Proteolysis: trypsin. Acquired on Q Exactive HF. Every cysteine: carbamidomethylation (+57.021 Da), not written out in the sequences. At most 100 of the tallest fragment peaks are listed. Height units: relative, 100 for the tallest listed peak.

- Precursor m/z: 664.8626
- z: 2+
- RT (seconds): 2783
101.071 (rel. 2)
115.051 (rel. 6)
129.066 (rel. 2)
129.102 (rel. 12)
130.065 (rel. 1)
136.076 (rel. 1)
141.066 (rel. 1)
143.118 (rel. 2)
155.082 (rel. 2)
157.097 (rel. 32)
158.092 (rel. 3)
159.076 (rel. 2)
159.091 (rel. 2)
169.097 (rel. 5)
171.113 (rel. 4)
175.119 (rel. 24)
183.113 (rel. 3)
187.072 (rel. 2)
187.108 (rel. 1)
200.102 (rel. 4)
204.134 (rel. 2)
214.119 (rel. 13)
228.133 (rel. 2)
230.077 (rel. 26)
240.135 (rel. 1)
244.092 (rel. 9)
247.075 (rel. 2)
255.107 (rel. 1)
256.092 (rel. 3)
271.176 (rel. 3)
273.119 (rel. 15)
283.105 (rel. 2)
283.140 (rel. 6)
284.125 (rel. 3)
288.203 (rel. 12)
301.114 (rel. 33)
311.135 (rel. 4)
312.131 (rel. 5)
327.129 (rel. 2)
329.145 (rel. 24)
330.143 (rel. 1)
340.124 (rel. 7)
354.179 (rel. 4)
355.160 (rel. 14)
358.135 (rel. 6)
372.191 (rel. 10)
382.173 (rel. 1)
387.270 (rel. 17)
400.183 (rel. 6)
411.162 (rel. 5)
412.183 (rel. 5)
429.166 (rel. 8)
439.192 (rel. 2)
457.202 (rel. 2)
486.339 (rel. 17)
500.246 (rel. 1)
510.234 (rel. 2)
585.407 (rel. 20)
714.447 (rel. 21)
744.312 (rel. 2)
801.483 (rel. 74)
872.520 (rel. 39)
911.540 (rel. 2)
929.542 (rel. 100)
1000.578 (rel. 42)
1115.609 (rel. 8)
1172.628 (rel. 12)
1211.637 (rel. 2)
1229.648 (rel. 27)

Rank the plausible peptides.
VGGDAGASEVVVLR
Certainty: very strong

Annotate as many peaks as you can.
y1 +R (175.12); y2 +L (288.20); y3 +V (387.27); y4 +V (486.34); y5 +V (585.41); y6 +E (714.45); y7 +S (801.48); y8 +A (872.52); y9 +G (929.54); y10 +A (1000.58); y11 +D (1115.61); y12 +G (1172.63); y13 +G (1229.65); b2 +VG (157.10); b3 +G (214.12); b4 +D (329.15); b5 +A (400.18); b6 +G (457.20); b9 +ASE (744.31); y1-NH3 (158.09); y2-NH3 (271.18); y13-H2O (1211.64); b4-H2O (311.14); b5-H2O (382.17); b6-H2O (439.19); b7-H2O (510.23); a2 (129.10); a5 (372.19); internal AG-CO (101.07); internal GG (115.05); internal AG (129.07); internal AS-H2O (141.07); internal AS (159.08); internal DA (187.07); internal AGA (200.10); internal GGD (230.08); internal GDA (244.09); internal GGDA (301.11)